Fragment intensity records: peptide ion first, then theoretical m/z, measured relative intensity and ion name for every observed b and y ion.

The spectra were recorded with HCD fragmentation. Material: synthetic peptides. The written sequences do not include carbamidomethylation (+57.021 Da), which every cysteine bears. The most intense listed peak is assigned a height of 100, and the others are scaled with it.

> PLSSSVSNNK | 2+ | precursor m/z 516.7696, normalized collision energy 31
147.113(7) y1+ | 211.144(39) b2+ | 261.156(7) y2+ | 298.176(12) b3+ | 368.185(1) y7++ | 375.199(6) y3+ |
385.208(4) b4+ | 462.231(20) y4+ | 472.240(4) b5+ | 561.299(9) y5+ | 571.309(3) b6+ | 648.331(9) y6+ |
658.341(2) b7+ | 735.363(18) y7+ | 772.384(1) b8+ | 822.395(100) y8+ | 935.479(31) y9+

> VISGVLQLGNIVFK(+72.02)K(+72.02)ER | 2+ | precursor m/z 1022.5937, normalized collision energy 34
175.119(14) y1+ | 213.160(15) b2+ | 300.192(3) b3+ | 304.162(8) y2+ | 357.213(32) b4+ | 456.282(24) b5+ |
504.278(18) y3+ | 569.366(6) b6+ | 697.424(8) b7+ | 704.394(16) y4+ | 810.508(3) b8+ | 844.491(1) y13++ |
851.462(33) y5+ | 867.530(1) b9+ | 950.531(35) y6+ | 981.573(1) b10+ | 1063.615(14) y7+ | 1094.657(2) b11+ |
1177.658(17) y8+ | 1234.679(100) y9+ | 1347.763(57) y10+ | 1475.822(39) y11+ | 1588.906(33) y12+ | 1687.974(2) y13+ |
1744.996(2) y14+ | 1832.028(5) y15+

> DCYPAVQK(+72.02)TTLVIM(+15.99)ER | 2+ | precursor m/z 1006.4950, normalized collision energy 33
175.119(100) y1+ | 304.162(18) y2+ | 451.197(39) y3+ | 564.281(49) y4+ | 663.349(44) y5+ | 776.433(23) y6+ |
787.435(16) y13++ | 877.481(33) y7+ | 978.529(66) y8+ | 1178.645(52) y9+ | 1306.703(78) y10+ | 1405.772(30) y11+ |
1476.809(11) y12+ | 1573.862(22) y13+

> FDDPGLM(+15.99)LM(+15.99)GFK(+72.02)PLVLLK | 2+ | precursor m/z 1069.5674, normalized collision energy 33
147.113(39) y1+ | 260.197(26) y2+ | 263.103(9) b2+ | 373.281(44) y3+ | 378.130(18) b3+ | 472.349(13) y4+ |
532.204(12) b5+ | 645.288(17) b6+ | 682.486(100) y6+ | 792.323(18) b7+ | 881.006(31) y15++ | 882.602(18) y7+ |
905.407(19) b8+ | 1029.671(9) y8+ | 1086.692(41) y9+ | 1233.728(28) y10+ | 1346.812(19) y11+ | 1456.649(12) b12+ |
1493.847(8) y12+

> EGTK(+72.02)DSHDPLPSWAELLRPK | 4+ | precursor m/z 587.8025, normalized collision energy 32
134.094(3) y3+++ | 147.113(11) y1+ | 244.166(34) y2+ | 257.179(1) y4++ | 288.119(1) b3+ | 313.721(11) y5++ |
399.564(12) y10+++ | 400.267(18) y3+ | 413.761(11) y7++ | 417.195(5) b11+++ | 506.801(13) y8++ | 513.351(36) y4+ |
550.317(7) y9++ | 582.649(3) y15+++ | 598.843(100) y10++ | 603.262(6) b5+ | 626.435(26) y5+ | 650.314(1) b17+++ |
668.804(5) b12++ | 703.911(6) y12++ | 755.477(46) y6+ | 761.425(8) y13++ | 826.515(18) y7+ | 942.380(3) b8+ |
1012.594(3) y8+ | 1099.626(7) y9+ | 1152.517(4) b10+ | 1196.679(9) y10+

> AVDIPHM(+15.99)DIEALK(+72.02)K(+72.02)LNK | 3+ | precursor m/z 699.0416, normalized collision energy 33
147.113(59) y1+ | 171.113(93) b2+ | 261.156(53) y2+ | 286.140(100) b3+ | 374.240(41) y3+ | 387.740(9) y5++ |
399.224(8) b4+ | 444.282(8) y6++ | 574.356(65) y4+ | 774.472(85) y5+ | 800.424(24) y12++ | 848.951(68) y13++ |
861.443(11) b14++ | 887.556(38) y6+ | 895.398(18) b8+ | 958.593(51) y7+ | 963.006(12) y15++ | 1008.482(19) b9+ |
1087.636(31) y8+ | 1137.525(21) b10+ | 1200.720(12) y9+ | 1208.562(23) b11+ | 1315.747(9) y10+ | 1321.646(13) b12+ |
1462.782(9) y11+ | 1521.762(7) b13+

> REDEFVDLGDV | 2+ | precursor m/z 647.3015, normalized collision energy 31
118.086(54) y1+ | 233.113(29) y2+ | 290.135(14) y3+ | 388.682(5) b6++ | 401.178(27) b3+ | 403.219(5) y4+ |
446.196(1) b7++ | 518.246(8) y5+ | 530.221(25) b4+ | 677.289(41) b5+ | 764.383(1) y7+ | 776.357(34) b6+ |
891.384(100) b7+ | 1004.468(20) b8+ | 1008.452(1) y9+ | 1061.490(20) b9+ | 1176.517(25) b10+

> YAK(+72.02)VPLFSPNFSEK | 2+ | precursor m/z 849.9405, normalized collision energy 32
147.113(5) y1+ | 235.108(5) b2+ | 363.187(1) y3+ | 435.224(100) b3+ | 510.256(4) y4+ | 534.292(5) b4+ |
583.298(1) y10++ | 624.299(1) y5+ | 631.345(2) b5+ | 632.832(1) y11++ | 721.352(14) y6+ | 744.429(1) b6+ |
768.409(1) y13++ | 808.384(10) y7+ | 955.452(11) y8+ | 978.529(1) b8+ | 1068.536(4) y9+ | 1165.589(66) y10+ |
1264.657(5) y11+

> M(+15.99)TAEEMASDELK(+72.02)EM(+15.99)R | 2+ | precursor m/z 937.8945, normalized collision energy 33
175.119(39) y1+ | 249.090(100) b2+ | 320.127(34) b3+ | 322.154(16) y2+ | 449.170(18) b4+ | 451.197(14) y3+ |
578.213(18) b5+ | 651.313(15) y4+ | 764.397(10) y5+ | 893.440(14) y6+ | 1008.467(10) y7+ | 1095.499(51) y8+ |
1166.536(54) y9+ | 1297.576(28) y10+ | 1426.619(15) y11+ | 1555.661(12) y12+ | 1626.699(12) y13+

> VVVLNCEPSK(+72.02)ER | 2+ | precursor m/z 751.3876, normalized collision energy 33
175.119(25) y1+ | 199.144(86) b2+ | 298.213(38) b3+ | 304.162(6) y2+ | 411.297(5) b4+ | 504.278(2) y3+ |
525.340(2) b5+ | 591.310(4) y4+ | 599.810(2) b10++ | 685.370(29) b6+ | 688.362(100) y5+ | 817.405(32) y6+

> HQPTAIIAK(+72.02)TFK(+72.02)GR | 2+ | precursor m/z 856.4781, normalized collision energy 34
175.119(5) y1+ | 232.140(2) y2+ | 266.125(58) b2+ | 579.325(1) y4+ | 648.346(2) b6+ | 680.373(3) y5+ |
880.489(5) y6+ | 951.526(10) y7+ | 1064.610(11) y8+ | 1177.694(7) y9+ | 1248.731(4) y10+ | 1349.779(6) y11+ |
1446.832(100) y12+ | 1574.890(3) y13+

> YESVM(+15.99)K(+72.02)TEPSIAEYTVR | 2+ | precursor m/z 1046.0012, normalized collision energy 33
175.119(18) y1+ | 274.187(3) y2+ | 293.113(17) b2+ | 375.235(5) y3+ | 380.145(10) b3+ | 479.214(2) b4+ |
538.298(14) y4+ | 667.341(6) y5+ | 738.378(12) y6+ | 851.462(3) y7+ | 938.494(4) y8+ | 1035.547(100) y9+ |
1164.589(36) y10+ | 1265.637(49) y11+ | 1465.753(22) y12+ | 1612.789(4) y13+

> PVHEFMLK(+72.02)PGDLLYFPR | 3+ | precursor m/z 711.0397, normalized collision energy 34
175.119(25) y1+ | 197.128(7) b2+ | 272.172(17) y2+ | 334.187(4) b3+ | 419.240(8) y3+ | 463.230(12) b4+ |
539.290(7) y9++ | 582.303(28) y4+ | 610.298(17) b5+ | 695.388(55) y5+ | 695.890(11) y11++ | 741.339(29) b6+ |
808.472(20) y6+ | 854.423(24) b7+ | 923.499(12) y7+ | 980.520(19) y8+ | 1054.539(11) b8+ | 1077.573(100) y9+

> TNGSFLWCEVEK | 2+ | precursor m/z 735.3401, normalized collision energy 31
147.113(47) y1+ | 216.098(98) b2+ | 273.119(28) b3+ | 276.155(18) y2+ | 360.151(11) b4+ | 375.224(17) y3+ |
425.692(2) y6++ | 482.234(1) y7++ | 504.266(32) y4+ | 507.220(4) b5+ | 620.304(2) b6+ | 664.297(70) y5+ |
684.816(5) y11++ | 806.383(1) b7+ | 850.376(100) y6+ | 963.460(47) y7+ | 1095.456(1) b9+ | 1110.529(44) y8+ |
1197.561(19) y9+ | 1254.582(42) y10+